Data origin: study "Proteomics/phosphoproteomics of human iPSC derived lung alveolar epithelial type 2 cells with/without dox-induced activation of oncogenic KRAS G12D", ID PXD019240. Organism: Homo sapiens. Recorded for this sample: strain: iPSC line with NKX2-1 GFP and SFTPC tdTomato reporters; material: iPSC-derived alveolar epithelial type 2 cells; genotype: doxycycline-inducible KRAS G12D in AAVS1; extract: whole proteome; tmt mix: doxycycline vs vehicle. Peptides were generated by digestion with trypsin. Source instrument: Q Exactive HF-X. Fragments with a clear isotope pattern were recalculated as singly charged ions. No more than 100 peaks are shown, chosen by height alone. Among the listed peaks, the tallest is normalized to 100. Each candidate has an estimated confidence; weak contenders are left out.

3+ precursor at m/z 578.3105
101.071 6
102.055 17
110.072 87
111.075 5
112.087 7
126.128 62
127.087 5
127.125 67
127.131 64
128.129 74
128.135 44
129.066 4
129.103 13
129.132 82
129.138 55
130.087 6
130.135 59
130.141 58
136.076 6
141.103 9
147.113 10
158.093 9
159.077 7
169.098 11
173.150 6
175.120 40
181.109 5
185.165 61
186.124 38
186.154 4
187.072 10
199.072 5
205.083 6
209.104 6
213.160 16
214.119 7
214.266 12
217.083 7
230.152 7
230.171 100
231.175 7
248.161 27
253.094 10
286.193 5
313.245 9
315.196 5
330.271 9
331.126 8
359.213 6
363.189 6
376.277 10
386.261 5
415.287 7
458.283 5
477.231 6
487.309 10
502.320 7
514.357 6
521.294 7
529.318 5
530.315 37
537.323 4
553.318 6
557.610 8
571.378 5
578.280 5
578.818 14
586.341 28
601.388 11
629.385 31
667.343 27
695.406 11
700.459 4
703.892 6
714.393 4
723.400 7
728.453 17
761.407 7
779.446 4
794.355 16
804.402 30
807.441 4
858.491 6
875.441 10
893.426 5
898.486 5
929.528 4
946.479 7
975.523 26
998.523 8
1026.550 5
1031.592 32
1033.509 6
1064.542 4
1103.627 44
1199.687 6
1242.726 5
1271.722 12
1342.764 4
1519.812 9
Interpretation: NVK(tmt)ESAAHDYTLR
Confidence in the match: 99%
Mods: a TMT 6/10/11-plex tag on K3
Calculated monoisotopic mass: 1731.9107 Da
Precursor mass error: -0.6 ppm
Bonds covered: 8 of 12
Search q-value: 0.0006
Protein match: Tyrosine-protein phosphatase non-receptor type 11 (PTPN11, Q06124)
Order not fixed by the main ion series: N1-V2, D9-L12
Ion assignments:
230.171 → intact tag
110.072 → immonium H
129.132 → reporter ion
128.129 → reporter ion
127.125 → reporter ion
127.131 → reporter ion
126.128 → reporter ion
130.135 → reporter ion
130.141 → reporter ion
129.138 → reporter ion
128.135 → reporter ion
175.120 → y1
186.124 → a2
804.402 → y6
667.343 → y5
102.055 → immonium E
875.441 → y7
1519.812 → y11
158.093 → y1-NH3
214.119 → b2
946.479 → y8
231.175 → intact tag M+1
112.087 → immonium R-NH3
1033.509 → y9
136.076 → immonium Y
858.491 → b6
111.075 → immonium H M+1
571.378 → b3
286.193 → b3^2+
929.528 → b7